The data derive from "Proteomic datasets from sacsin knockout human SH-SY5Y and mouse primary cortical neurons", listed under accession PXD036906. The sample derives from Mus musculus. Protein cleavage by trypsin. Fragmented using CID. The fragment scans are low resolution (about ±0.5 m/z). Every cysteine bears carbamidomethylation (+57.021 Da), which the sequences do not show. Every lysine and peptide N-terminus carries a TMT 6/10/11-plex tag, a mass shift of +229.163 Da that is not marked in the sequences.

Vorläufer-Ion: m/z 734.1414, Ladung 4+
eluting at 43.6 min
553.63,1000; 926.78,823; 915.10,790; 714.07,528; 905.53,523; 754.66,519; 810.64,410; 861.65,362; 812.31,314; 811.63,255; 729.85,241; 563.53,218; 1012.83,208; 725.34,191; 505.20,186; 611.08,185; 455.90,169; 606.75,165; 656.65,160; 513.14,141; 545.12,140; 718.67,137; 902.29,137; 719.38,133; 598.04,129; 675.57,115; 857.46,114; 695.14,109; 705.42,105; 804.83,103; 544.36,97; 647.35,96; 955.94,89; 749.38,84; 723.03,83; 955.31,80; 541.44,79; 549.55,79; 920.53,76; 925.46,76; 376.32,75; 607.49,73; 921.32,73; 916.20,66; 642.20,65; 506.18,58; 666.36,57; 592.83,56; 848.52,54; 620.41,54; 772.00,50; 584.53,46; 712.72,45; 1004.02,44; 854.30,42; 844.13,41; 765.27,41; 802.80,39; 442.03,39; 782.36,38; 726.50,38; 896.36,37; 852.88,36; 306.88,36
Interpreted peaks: 306.88 is b3²⁺, 376.32 is y1, 455.90 is b6²⁺, 505.20 is y2, 506.18 is y2 iso1, 513.14 is b7²⁺, 553.63 is y5²⁺, 563.53 is b8²⁺, 606.75 is b9²⁺, 611.08 is y6²⁺, 620.41 is y3, 647.35 is b10-H2O²⁺, 656.65 is b10²⁺, 675.57 is y7²⁺ or y14³⁺, 714.07 is b11²⁺, 729.85 is parent-H2O⁴⁺, 749.38 is b12²⁺, 754.66 is y9²⁺, 782.36 is b5, 810.64 is b18³⁺, 812.31 is y10²⁺, 857.46 is b14²⁺, 861.65 is y11²⁺, 915.10 is b15²⁺, 955.94 is y13²⁺, 1012.83 is y14²⁺
Candidates:
1) RPEAVQNTSVDASEDQKDEK | 0.99
Mods: only the fixed ones | Elemental formula: C114[13C]12H208N31[15N]3O45 | Theoretical neutral mass: 2932.5346 Da | Bond coverage: 14 of 19 | Precursor neutral mass: 2932.536 Da | Order not shown by the fragments: R1-E3, A4-V5, S13-E14, Q16-K17